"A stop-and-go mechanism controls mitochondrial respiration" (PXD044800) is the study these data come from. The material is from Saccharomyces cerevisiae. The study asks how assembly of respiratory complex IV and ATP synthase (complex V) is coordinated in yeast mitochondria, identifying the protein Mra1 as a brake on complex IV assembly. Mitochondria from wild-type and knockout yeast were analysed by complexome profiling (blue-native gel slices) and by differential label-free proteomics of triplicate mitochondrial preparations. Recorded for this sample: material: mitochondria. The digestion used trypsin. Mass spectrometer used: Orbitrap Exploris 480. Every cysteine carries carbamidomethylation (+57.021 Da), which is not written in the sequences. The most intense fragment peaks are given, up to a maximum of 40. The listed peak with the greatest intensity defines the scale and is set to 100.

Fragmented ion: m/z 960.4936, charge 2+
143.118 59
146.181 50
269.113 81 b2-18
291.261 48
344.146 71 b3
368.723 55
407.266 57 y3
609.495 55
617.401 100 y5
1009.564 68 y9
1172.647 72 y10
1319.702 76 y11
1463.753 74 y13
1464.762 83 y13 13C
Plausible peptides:
1. E(me)E(me)GIGSFYSGFTPILFK | 0.40
Measured neutral mass: 1918.973 Da